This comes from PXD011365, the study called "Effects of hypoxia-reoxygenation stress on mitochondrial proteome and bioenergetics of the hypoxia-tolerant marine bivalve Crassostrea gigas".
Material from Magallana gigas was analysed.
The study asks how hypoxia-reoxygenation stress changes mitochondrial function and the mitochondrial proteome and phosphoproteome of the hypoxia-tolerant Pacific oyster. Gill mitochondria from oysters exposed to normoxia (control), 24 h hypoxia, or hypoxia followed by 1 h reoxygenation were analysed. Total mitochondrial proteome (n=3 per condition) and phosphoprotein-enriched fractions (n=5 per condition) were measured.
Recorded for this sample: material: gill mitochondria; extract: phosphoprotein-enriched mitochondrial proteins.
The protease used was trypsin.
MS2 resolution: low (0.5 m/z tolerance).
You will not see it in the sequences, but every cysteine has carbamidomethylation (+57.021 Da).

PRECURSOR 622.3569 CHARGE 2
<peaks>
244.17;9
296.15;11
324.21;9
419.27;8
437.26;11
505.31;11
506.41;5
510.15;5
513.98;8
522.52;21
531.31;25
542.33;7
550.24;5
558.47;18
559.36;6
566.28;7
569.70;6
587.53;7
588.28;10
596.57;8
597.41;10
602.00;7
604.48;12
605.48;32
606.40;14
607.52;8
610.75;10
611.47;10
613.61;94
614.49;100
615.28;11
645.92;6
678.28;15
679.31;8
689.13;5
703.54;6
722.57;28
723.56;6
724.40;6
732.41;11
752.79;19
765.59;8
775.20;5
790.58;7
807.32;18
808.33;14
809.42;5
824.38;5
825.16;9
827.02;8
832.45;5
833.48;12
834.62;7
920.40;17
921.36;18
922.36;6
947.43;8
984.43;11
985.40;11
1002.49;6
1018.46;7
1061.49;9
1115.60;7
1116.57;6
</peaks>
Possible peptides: none found
Precursor neutral mass: 1242.699 Da